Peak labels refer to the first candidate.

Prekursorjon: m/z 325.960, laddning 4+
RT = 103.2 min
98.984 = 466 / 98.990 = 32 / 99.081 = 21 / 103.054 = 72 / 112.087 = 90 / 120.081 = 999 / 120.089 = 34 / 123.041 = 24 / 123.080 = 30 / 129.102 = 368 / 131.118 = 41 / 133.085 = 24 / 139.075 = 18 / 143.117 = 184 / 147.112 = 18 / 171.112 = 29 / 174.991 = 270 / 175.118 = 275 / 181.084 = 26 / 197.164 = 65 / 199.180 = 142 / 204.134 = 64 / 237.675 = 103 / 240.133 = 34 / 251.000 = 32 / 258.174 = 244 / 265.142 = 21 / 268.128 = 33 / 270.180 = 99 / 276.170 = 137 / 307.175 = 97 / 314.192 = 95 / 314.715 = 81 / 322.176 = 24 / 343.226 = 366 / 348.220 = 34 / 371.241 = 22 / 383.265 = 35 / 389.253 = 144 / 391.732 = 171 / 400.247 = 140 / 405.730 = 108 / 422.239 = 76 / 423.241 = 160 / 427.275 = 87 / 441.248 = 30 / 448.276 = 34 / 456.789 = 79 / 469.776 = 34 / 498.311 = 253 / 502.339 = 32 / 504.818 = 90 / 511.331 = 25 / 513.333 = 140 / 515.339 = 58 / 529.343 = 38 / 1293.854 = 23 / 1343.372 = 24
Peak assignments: 175.118 [y_1 +R], 515.339 [y_4 +AIR], 258.174 [y_4^2+], 314.715 [y_5^2+ +L], 343.226 [y_6^2+ +G], 400.247 [y_7^2+ +N], 456.789 [y_8^2+ +L], 513.333 [y_9^2+ +L], 276.170 [b_2 +FK], 389.253 [b_3 +L], 502.339 [b_4 +L], 314.192 [y_2-17], 427.275 [y_3-17], 498.311 [y_4-17], 391.732 [y_7-17^2+], 448.276 [y_8-17^2+], 504.818 [y_9-17^2+], 371.241 [b_3-18], 143.117 [int. GL-28], 171.112 [int. GL], 112.087 [imm. R-17], 120.081 [imm. F]
Potential peptides:
1) FKLLNGLAIRR - very high, 99%
Mods: none
Formula: C60H105N19O13
Explained intensity: 58%
Bond coverage: 7 of 10
Organism: Saccharomyces cerevisiae
Precursor neutral mass: 1299.811 Da

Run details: The biological material was derived from Saccharomyces cerevisiae. Conditions of this sample: material: whole cell lysate, affinity pulldown eluate; medium: YPD; time: mid-exponential phase. Proteolytic enzyme: trypsin. Acquired on Q Exactive.